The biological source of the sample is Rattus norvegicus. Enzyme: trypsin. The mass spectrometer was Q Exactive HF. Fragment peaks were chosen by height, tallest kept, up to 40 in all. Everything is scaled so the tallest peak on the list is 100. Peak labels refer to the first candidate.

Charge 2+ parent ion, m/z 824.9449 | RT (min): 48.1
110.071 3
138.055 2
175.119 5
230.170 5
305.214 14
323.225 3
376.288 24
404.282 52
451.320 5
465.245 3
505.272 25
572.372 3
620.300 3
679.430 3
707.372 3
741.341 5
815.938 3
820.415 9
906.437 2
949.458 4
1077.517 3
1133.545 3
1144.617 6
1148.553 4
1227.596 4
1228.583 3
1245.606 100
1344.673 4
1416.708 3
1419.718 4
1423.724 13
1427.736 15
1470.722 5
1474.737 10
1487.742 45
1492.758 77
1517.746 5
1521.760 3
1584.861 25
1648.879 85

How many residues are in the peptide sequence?
Its length is 13 residues.

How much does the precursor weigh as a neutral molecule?
The value is 1647.875 Da, the product of (m/z − 1.00728) and 2.

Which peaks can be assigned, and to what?
y1 175.119 | y5 505.272 | y6 620.300 | y8 820.415 | y9 949.458 | y10 1077.517 | y11 1148.553 | y12 1245.606 | b1 404.282 | b3 572.372 | b8 1144.617 | y12-H2O 1227.596 | y12-NH3 1228.583 | a1 376.288 | precursor-H2O++ 815.938 | precursor 1648.879 | tag ion 305.214

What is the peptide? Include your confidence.
(tmtpro)-VPAQESLDVSGSR - 99%

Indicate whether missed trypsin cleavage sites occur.
Missed cleavages: none.

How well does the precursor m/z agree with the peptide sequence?
The deviation from the calculated m/z of 824.9449 is 0.0 ppm.

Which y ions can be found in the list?
y1, y5, y6, y8, y9, y10, y11 and y12.